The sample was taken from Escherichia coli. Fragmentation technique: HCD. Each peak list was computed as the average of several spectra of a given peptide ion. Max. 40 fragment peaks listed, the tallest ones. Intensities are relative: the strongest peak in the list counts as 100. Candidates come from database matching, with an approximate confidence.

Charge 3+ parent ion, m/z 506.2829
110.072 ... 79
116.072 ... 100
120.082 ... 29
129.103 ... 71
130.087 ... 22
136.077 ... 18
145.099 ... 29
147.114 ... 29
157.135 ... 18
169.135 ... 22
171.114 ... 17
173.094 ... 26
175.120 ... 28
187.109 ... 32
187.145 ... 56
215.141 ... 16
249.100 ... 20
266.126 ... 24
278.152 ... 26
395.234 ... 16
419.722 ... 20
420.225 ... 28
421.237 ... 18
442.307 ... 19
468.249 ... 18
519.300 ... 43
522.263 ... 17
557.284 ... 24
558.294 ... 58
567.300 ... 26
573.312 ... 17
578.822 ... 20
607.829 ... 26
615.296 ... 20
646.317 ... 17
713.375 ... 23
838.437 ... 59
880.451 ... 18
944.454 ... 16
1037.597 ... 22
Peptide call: TLQHPVKGVHTGSR
Assignment confidence: 99%
Chemical formula: C65H109N23O19; Species: Escherichia coli; Residues the ladder does not order: T1-L2, Q3-H4, P5-V6, G8-V9, T11-S13
Peak labels:
m/z 110.072: Imm-H
m/z 175.120: y(1)
m/z 187.145: a(2)
m/z 215.141: b(2)
m/z 420.225: y(4)
m/z 421.237: y(8)^2+
m/z 519.300: y(10)^2+
m/z 557.284: y(5)
m/z 578.822: y(11)-H2O^2+
m/z 713.375: y(7)
m/z 1037.597: y(10)